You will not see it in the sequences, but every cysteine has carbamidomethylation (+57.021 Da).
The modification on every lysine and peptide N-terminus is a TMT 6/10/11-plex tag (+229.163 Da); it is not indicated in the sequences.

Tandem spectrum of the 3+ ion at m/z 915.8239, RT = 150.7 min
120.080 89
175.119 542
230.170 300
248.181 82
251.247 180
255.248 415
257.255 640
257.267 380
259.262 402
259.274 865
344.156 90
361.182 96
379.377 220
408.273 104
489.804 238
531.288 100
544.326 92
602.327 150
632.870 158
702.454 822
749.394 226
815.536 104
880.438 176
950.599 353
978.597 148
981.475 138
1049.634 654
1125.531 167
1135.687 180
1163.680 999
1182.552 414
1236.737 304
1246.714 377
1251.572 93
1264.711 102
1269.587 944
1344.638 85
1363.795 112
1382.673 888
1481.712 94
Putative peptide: KDLYANTVLSGGSTMFAGIADR, probability 0.99
Molecular formula: C115[13C]8H199N29[15N]2O37S
Monoisotopic mass: 2744.4573 Da
Precursor error: -2.7 ppm
Matched intensity: 69%
Bonds covered: 17 of 21
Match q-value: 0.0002
Protein match: Actin beta/gamma 1 (MGAL_10B046341, A0A8B6ERS1)
Location: 292-313
Precursor neutral mass: 2744.450 Da
Residues whose order the peaks leave open: K1-D2, G12-S13, G18-I19, A20-D21
Identified fragments: imm. F 120.080; y1 175.119; whole tag 230.170; y3-NH3 344.156; y3 361.182; b3^2+ 408.273; b4^2+ 489.804; y5 531.288; y6 602.327; b7^2+ 632.870; b2 702.454; y7 749.394; b3 815.536; y8 880.438; a4 950.599; b4 978.597; y9 981.475; b5 1049.634; y11 1125.531; a6 1135.687; b6 1163.680; y12 1182.552; b7-H2O 1246.714; y13-H2O 1251.572; y13 1269.587; b8 1363.795; y14 1382.673

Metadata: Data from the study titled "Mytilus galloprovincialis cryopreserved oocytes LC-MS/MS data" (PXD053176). The biological material was derived from Mytilus galloprovincialis. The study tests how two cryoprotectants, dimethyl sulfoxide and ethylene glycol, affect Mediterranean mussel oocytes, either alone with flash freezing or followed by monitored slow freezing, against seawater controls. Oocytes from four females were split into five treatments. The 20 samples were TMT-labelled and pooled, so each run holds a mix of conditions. The sample: material: oocytes; multiplexed conditions: seawater control, DMSO 1.5 M, ethylene glycol 1.5 M, each cryoprotectant with flash freezing or monitored slow freezing; fraction: 7. Digested with trypsin. The peptides were measured on LTQ Orbitrap Elite.